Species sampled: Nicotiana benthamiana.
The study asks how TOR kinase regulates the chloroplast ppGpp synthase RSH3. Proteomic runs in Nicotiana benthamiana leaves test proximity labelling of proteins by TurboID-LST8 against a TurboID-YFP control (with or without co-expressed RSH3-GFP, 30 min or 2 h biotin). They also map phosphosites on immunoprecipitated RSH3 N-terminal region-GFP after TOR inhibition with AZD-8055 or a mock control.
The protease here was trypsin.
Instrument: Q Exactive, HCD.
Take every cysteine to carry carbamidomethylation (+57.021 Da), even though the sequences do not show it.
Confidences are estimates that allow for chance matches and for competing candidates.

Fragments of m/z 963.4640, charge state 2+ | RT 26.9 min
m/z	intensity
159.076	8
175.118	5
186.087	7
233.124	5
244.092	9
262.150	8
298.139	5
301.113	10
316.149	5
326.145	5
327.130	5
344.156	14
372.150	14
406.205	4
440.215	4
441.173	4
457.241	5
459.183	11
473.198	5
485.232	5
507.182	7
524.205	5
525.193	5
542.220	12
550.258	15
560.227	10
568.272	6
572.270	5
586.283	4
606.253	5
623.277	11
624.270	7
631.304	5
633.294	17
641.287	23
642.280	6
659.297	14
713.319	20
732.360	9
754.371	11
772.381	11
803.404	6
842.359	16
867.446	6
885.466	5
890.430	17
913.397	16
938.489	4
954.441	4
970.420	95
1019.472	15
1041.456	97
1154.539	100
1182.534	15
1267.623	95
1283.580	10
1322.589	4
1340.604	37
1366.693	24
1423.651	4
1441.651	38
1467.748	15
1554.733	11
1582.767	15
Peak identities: 175.118 y1 | 262.150 y2 | 406.205 y4 | 550.258 y6 | 713.319 y7 | 842.359 y8 | 913.397 y9 | 970.420 y10 | 1041.456 y11 | 1154.539 y12 | 1267.623 y13 | 1366.693 y14 | 1467.748 y15 | 1582.767 y16 | 159.076 b2 | 344.156 b4 | 459.183 b5 | 560.227 b6 | 659.297 b7 | 772.381 b8 | 885.466 b9 | 326.145 b4-H2O | 327.130 b4-NH3 | 441.173 b5-H2O | 542.220 b6-H2O | 641.287 b7-H2O | 754.371 b8-H2O | 867.446 b9-H2O | 938.489 b10-H2O | 631.304 a7 | 186.087 int GQ | 244.092 int QD | 298.139 int DTV-H2O | 301.113 int GQD | 316.149 int DTV | 372.150 int AGQD
Match: SAGQDTVILAGAEYGSGSSR
Match probability: 0.99
PTMs: none; Formula: C79H128N24O32; Bond coverage: 15 of 19; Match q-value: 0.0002; Observed mass: 1924.913 Da; Order taken from the database: S1-A2, G3-Q4, G15-S16, G17-S18